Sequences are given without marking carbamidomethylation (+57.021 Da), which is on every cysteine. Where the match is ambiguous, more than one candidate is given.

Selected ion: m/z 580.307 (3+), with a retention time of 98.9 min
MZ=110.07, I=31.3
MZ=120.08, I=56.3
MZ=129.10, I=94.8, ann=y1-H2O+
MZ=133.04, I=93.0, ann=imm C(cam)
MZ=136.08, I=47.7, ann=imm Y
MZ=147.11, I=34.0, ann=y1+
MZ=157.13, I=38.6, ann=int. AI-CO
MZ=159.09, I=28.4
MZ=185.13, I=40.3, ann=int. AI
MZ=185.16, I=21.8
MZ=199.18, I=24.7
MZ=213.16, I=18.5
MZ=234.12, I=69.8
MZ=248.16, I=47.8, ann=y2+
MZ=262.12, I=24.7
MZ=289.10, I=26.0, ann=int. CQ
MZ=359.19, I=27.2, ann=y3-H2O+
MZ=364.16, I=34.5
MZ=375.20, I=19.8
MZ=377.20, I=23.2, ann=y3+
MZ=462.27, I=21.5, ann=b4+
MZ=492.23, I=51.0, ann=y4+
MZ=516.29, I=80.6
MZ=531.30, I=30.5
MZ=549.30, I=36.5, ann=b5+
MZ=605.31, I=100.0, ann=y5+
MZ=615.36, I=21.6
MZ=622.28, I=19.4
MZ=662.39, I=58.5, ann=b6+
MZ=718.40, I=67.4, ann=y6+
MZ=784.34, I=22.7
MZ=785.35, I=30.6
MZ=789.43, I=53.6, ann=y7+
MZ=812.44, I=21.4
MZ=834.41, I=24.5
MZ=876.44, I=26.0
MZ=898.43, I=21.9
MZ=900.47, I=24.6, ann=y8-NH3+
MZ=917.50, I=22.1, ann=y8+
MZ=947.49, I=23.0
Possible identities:
1. KYGISLCQAILDETK, probability 99%
Mods: only the fixed ones
Monoisotopic mass: 1737.8971 Da
Intensity explained: 58%
Source protein: Annexin A1 (Anxa1, P10107)
Location: 318-332
Taxon: Mus musculus

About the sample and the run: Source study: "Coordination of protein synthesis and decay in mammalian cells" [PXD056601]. Organism(s): Mus musculus. Peptides were generated by digestion with trypsin. Tandem mass spectra were obtained on Orbitrap Exploris 480 by means of HCD fragmentation.